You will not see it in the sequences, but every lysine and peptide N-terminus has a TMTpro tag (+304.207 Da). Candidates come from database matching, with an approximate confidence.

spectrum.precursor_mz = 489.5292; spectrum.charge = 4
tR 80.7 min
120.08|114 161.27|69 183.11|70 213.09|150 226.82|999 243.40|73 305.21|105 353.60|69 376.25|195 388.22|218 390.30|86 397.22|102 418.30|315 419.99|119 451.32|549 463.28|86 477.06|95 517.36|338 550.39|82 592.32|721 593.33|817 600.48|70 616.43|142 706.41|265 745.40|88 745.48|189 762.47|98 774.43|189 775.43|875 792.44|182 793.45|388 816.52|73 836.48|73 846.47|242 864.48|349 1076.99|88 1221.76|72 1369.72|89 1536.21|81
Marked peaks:
* 451.32 = y1 +K
* 550.39 = y2 +V
* 762.47 = y4 +PD
* 418.30 = b1 +I
* 517.36 = b2 +V
* 616.43 = b3 +V
* 745.48 = b4 +E
* 816.52 = b5 +A
* 390.30 = a1
* 120.08 = imm. F
* 305.21 = whole tag
Assignment: IVVEAFDDPDVK [99%]
Modifications: only the fixed ones | Chemical formula: C77[13C]14H145N15[15N]4O27 | Calculated mass: 1954.0908 Da | Precursor mass error: -1.6 ppm | Bond coverage: 8 of 11 | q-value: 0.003 | Neutral mass: 1954.088 Da | Residues whose order the peaks leave open: F6-D8, P9-D10

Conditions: Peptides were generated by digestion with trypsin. Instrument = Orbitrap Fusion Lumos.